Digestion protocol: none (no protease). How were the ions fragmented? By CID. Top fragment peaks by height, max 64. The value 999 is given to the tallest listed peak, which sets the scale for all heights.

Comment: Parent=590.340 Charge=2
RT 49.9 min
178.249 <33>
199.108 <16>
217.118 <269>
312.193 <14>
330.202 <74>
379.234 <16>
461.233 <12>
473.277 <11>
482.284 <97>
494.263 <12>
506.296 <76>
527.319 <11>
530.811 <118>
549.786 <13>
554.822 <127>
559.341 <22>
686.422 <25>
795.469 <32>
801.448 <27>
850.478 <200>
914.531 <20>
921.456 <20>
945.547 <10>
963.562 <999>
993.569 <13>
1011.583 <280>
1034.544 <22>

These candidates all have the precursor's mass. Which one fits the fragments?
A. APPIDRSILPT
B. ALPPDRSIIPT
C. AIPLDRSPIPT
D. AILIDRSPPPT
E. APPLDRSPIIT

A, which is APPIDRSILPT.

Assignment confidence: 99%
Peak annotations: y2-H2O+ at 199.108; y2+ at 217.118; y3-H2O+ at 312.193; y3+ at 330.202; b4+ at 379.234; b9-H2O++ at 473.277; b9++ at 482.284; b5+ at 494.263; y9++ at 506.296; b10++ at 530.811; y10++ at 554.822; y6+ at 686.422; y7+ at 801.448; b8+ at 850.478; y8+ at 914.531; b9-H2O+ at 945.547; b9+ at 963.562; y9-H2O+ at 993.569; y9+ at 1011.583